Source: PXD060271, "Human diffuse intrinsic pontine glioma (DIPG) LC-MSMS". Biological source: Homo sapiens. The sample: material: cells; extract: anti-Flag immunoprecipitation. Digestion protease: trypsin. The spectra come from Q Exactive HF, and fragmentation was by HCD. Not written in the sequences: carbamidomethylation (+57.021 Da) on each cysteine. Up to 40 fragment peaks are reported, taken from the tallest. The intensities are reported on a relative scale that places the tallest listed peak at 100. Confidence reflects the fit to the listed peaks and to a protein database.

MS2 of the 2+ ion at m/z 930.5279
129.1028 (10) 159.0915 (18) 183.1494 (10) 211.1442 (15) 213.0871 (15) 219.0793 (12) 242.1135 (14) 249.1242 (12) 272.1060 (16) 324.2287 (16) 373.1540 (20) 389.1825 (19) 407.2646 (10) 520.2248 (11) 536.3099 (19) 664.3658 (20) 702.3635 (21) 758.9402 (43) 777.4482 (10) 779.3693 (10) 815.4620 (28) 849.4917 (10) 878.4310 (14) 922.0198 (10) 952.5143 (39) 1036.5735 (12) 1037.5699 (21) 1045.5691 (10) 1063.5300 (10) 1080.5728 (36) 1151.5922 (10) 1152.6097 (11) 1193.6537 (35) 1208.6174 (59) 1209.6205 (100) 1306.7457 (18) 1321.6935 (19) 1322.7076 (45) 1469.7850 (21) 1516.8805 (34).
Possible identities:
1. ETLPLLLQHLWQVNR, probability 0.99
Modified residues: none; Chemical formula: C86H138N24O22; Monoisotopic mass: 1859.0418 Da; Precursor mass error: -0.3 ppm; Matched intensity: 46%; Bonds covered: 7 of 14; Protein: MMS19 nucleotide excision repair protein homolog (MMS19, Q96T76); Protein positions: 571-585; Species: Homo sapiens
Peak identities: 702.3635 is y5, 815.4620 is y6, 952.5143 is y7, 1080.5728 is y8, 1193.6537 is y9, 1306.7457 is y10, 1516.8805 is y12, 758.9402 is y12++, 1063.5300 is y8-NH3, 213.0871 is b2-H2O, 536.3099 is b5-H2O, 664.3658 is b11-NH3++, 777.4482 is b13-H2O++, 922.0198 is prec-NH3++, 183.1494 is internal-LP-CO, 211.1442 is internal-LP, 324.2287 is internal-LPL, 159.0915 is W immonium